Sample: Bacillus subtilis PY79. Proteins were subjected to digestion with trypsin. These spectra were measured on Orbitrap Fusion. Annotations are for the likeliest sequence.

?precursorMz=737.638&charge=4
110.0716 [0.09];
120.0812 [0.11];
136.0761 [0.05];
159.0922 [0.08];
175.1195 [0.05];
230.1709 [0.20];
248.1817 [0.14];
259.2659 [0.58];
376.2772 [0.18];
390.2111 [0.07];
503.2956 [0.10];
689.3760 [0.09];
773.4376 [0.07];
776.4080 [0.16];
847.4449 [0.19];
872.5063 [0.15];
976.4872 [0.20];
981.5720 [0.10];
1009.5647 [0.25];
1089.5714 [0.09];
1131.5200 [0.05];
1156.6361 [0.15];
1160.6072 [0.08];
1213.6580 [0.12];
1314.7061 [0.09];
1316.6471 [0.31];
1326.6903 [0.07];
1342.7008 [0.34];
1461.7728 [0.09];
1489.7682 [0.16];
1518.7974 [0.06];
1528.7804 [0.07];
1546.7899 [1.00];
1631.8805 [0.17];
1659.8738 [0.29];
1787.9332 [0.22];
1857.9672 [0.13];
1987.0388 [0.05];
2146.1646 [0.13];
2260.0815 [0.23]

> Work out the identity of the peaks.
y1 175.1195 | y3 390.2111 | y4 503.2956 | y5 689.3760 | y6 776.4080 | y7 847.4449 | y8 976.4872 | y9 1089.5714 | y10 1160.6072 | b6 773.4376 | b7 872.5063 | b8 1009.5647 | b9 1156.6361 | b10 1213.6580 | b11 1342.7008 | b12 1489.7682 | b13 1546.7899 | b14 1659.8738 | b15 1787.9332 | b13-H2O 1528.7804 | a8 981.5720 | a11 1314.7061 | a12 1461.7728 | a13 1518.7974 | a14 1631.8805 | H immonium 110.0716 | F immonium 120.0812 | W immonium 159.0922 | tag ion 230.1709

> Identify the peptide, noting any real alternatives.
AK[TMT6plex]GGTEVHFGEFGIQALEASWITNR, probability 0.99

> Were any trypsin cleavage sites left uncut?
1; cleavage was missed after K2.

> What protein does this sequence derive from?
Large ribosomal subunit protein uL16 (rplP, P14577), residues 21 to 45.

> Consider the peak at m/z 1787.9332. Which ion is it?
m/z 1787.9332 represents b15, namely the first 15 residues (AKGGTEVHFGEFGIQ), charge 1+.